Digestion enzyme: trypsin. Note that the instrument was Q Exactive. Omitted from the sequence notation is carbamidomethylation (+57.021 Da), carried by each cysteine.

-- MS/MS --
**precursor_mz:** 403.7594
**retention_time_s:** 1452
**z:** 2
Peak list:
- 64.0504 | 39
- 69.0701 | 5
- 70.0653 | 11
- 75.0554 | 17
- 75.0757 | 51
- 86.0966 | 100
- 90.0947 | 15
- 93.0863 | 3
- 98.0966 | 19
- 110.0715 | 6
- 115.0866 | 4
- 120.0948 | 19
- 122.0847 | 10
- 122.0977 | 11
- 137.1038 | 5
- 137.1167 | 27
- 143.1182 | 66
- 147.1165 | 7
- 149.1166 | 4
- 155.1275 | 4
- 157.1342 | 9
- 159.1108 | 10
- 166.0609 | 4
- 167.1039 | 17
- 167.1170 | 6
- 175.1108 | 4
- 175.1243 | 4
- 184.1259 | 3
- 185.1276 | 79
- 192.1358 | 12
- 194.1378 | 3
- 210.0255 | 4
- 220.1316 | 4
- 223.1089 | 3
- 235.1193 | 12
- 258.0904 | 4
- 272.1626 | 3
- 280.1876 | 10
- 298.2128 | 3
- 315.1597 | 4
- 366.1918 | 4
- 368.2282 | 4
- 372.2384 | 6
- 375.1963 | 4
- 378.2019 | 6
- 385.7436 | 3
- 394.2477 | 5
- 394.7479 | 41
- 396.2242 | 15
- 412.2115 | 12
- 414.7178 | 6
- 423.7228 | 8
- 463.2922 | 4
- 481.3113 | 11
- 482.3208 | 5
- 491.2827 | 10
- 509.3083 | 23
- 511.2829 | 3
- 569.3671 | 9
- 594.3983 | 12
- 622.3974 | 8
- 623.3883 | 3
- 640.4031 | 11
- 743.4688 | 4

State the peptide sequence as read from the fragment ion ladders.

Precursor: m/z 403.7594; charge: 2+; neutral mass: 805.504 Da.

Stepping through the y ions from the C-terminus, beginning from water plus a proton (19.018):
y1 185.1276: +166.1098 = R(+10.01)
y2 298.2128: +113.0852 = L/I
y 569.3671: +271.1543 = an unresolved gap
y 640.4031: +71.0360 = A
End of the y ladder to MH+: 166.11 = R(+10.01)

b series | from N-terminus | start H+ (1.007):
b 396.2242: +395.2169 = an unresolved gap
b 509.3083: +113.0841 = L/I
b 622.3974: +113.0891 = L/I
What remains between the final b ion and the whole peptide (MH+, less water)? 166.10 = R(+10.01)

Joining the ladders at b 396.2242 and y 569.3671: 158.07 = maybe A + S, or G + T; order not shown

From these steps alone: R[+10.0083]A[gap 158.07]LLR[+10.0083]. Read L as L or I.

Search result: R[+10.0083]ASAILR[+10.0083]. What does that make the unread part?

SA accounts for the 158.07 gap (calc. 158.069).
Peptide mass: 805.504 Da (calculated).

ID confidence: high, 99%
Peak labels: [(86.0966, "imm L/I"), (167.1170, "y1-H2O"), (185.1276, "y1"), (272.1626, "int. SAI"), (298.2128, "y2"), (368.2282, "a4"), (396.2242, "b4"), (481.3113, "a5"), (509.3083, "b5"), (569.3671, "y5"), (594.3983, "a6"), (622.3974, "b6"), (640.4031, "y6")]